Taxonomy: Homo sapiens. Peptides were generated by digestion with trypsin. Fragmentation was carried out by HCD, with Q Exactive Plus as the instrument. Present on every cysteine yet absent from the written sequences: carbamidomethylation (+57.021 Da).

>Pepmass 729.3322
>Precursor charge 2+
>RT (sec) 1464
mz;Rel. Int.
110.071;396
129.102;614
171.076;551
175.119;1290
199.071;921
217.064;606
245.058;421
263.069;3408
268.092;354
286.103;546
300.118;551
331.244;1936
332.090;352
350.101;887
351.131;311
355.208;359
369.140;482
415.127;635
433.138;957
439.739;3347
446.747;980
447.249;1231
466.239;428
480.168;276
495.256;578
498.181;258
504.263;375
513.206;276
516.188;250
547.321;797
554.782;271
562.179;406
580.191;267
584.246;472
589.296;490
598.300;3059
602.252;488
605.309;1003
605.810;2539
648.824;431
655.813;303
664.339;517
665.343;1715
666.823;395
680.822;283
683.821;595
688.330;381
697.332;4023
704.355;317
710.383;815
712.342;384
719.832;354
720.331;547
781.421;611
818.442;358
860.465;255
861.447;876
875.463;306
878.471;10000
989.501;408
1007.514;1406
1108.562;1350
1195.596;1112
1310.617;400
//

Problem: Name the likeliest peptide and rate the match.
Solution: M(+15.99)DSTEPAYSEK(+28.03)R, 0.90

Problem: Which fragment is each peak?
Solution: 175.119: y1; 199.071: b2-CH4SO; 245.058: b2-H2O; 263.069: b2; 286.103: b3-CH4SO; 331.244: y2; 332.090: b3-H2O; 350.101: b3; 433.138: b4-H2O; 439.739: y7++; 495.256: y8-H2O++; 504.263: y8++; 547.321: y4; 554.782: y9++; 562.179: b5-H2O; 580.191: b5; 589.296: y10-H2O++; 598.300: y10++; 655.813: y11++; 697.332: p-CH4SO++; 710.383: y5; 720.331: p-H2O++; 781.421: y6; 860.465: y7-H2O; 861.447: y7-NH3; 878.471: y7; 989.501: y8-H2O; 1007.514: y8; 1108.562: y9; 1195.596: y10; 1310.617: y11

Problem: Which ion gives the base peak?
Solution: The peak at m/z 878.471 is the ion y7, which here means the last 7 residues (PAYSEKR), charge 1+.